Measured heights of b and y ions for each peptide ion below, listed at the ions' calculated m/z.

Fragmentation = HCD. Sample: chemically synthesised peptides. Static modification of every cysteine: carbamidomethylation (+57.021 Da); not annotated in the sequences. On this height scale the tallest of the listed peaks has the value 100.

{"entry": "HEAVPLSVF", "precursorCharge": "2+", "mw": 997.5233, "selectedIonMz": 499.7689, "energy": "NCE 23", "mz": [166.086, 265.155, 267.109, 267.637, 324.179, 338.146, 352.187, 367.695, 417.229, 437.214, 465.271, 534.267, 562.324, 647.351, 734.383, 833.452], "rel_int": [76, 36, 2, 9, 6, 2, 6, 32, 8, 50, 1, 2, 13, 28, 100, 66], "annotation": ["y1", "y2", "b2", "b5^2", "b6^2", "b3", "y3", "b7^2", "b8^2", "b4", "y4", "b5", "y5", "b6", "b7", "b8"]}

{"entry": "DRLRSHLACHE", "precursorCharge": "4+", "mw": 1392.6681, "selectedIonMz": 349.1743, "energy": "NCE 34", "mz": [148.060, 255.809, 256.115, 258.597, 271.164, 272.135, 285.119, 285.126, 293.503, 314.680, 315.139, 317.182, 374.854, 383.209, 385.219, 416.212, 439.751, 445.150, 475.270, 516.187, 555.285, 628.353, 765.411], "rel_int": [19, 11, 1, 1, 15, 4, 52, 52, 1, 17, 1, 2, 1, 100, 1, 1, 11, 16, 13, 20, 6, 5, 1], "annotation": ["y1", "b6^3", "y6^3", "y4^2", "b4^2", "b2", "y2", "y7^3", "b7^3", "b5^2", "y5^2", "b8^3", "y9^3", "b6^2", "b3", "b10^3", "b7^2", "y3", "b8^2", "y4", "b9^2", "b5", "b6"]}

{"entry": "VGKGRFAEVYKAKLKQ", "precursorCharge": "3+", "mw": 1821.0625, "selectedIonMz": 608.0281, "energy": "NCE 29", "mz": [147.076, 157.097, 275.171, 285.192, 358.245, 358.714, 388.255, 423.235, 439.777, 472.769, 489.311, 498.315, 516.350, 554.301, 587.388, 618.348, 653.867, 662.885, 715.482, 717.914, 769.446, 774.456, 833.494, 838.504, 845.463, 862.004, 878.546, 944.531, 977.614, 1107.595, 1235.690, 1306.727], "rel_int": [100, 6, 33, 2, 14, 3, 12, 33, 28, 45, 23, 3, 16, 24, 58, 28, 28, 3, 38, 28, 20, 65, 11, 71, 52, 42, 28, 38, 4, 31, 3, 3], "annotation": ["y1", "b2", "y2", "b3", "y6^2", "b7^2", "y3", "b8^2", "y7^2", "b9^2", "y8^2", "b5", "y4", "b10^2", "y5", "b11^2", "b12^2", "y11^2", "y6", "b13^2", "y13^2", "b14^2", "y14^2", "b15^2", "b8", "y15^2", "y7", "b9", "y8", "b10", "b11", "b12"]}

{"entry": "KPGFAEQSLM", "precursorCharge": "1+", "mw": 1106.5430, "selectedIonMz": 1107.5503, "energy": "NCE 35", "mz": [150.058, 226.155, 263.142, 283.176, 430.245, 478.233, 501.282, 607.276, 630.325, 758.383, 825.381, 845.415, 882.403, 958.499, 979.455], "rel_int": [9, 36, 6, 17, 52, 7, 66, 6, 100, 58, 6, 51, 7, 49, 69], "annotation": ["y1", "b2", "y2", "b3", "b4", "y4", "b5", "y5", "b6", "b7", "y7", "b8", "y8", "b9", "y9"]}

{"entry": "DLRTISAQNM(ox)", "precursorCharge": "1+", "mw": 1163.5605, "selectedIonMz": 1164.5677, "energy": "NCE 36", "mz": [166.053, 229.118, 280.096, 385.219, 408.155, 479.192, 486.267, 566.224, 599.351, 686.383, 757.420, 885.479, 936.457, 999.522, 1049.541], "rel_int": [6, 24, 33, 86, 13, 9, 41, 12, 19, 25, 30, 35, 6, 100, 98], "annotation": ["y1", "b2", "y2", "b3", "y3", "y4", "b4", "y5", "b5", "b6", "b7", "b8", "y8", "b9", "y9"]}

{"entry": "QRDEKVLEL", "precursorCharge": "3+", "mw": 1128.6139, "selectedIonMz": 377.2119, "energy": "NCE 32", "mz": [132.102, 285.167, 329.169, 378.704, 400.194, 435.246, 499.767, 529.237, 657.331, 756.400], "rel_int": [100, 9, 7, 18, 28, 10, 4, 97, 66, 11], "annotation": ["y1", "b2", "b5^2", "b6^2", "b3", "b7^2", "b8^2", "b4", "b5", "b6"]}